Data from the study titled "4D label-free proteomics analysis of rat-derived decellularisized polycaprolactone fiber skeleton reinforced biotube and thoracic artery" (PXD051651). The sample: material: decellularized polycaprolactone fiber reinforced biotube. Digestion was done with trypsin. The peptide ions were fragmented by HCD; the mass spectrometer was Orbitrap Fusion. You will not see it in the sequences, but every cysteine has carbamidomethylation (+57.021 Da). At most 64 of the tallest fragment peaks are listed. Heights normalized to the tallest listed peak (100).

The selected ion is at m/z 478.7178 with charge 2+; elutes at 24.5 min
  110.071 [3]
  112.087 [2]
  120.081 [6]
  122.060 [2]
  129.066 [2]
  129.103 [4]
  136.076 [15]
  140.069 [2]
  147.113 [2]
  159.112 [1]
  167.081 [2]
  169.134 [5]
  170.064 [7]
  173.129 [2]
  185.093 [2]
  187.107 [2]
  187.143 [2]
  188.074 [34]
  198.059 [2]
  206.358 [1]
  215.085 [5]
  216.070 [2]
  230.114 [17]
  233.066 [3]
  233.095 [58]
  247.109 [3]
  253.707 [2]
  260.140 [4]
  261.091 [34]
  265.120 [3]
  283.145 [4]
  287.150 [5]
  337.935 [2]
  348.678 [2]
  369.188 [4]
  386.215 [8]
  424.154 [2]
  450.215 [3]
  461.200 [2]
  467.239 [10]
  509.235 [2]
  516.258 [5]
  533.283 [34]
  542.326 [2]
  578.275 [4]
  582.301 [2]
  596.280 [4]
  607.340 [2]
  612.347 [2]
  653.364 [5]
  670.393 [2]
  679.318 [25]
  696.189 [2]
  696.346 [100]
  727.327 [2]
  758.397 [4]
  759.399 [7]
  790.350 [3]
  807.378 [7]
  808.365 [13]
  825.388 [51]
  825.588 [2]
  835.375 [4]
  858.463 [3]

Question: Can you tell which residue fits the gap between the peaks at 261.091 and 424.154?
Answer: Observed difference: 163.063. Matching residue: tyrosine (Y). Residue mass: 163.063.

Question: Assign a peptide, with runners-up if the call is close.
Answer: MEYFRPN
Posterior probability: 98%
Lower-ranked matches: none in contention

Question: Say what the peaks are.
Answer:
| m/z | ion |
|---|---|
| 230.114 | y2 |
| 386.215 | y3 |
| 533.283 | y4 |
| 696.346 | y5 |
| 348.678 | y5^2 |
| 825.388 | y6 |
| 261.091 | b2 |
| 424.154 | b3 |
| 727.327 | b5 |
| 369.188 | y3-17 |
| 516.258 | y4-17 |
| 679.318 | y5-17 |
| 807.378 | y6-18 |
| 808.365 | y6-17 |
| 233.095 | a2 |
| 467.239 | internal YFR |
| 596.280 | internal EYFR |
| 112.087 | immonium R-17 |
| 120.081 | immonium F |
| 136.076 | immonium Y |

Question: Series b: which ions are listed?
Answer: b2, b3 and b5.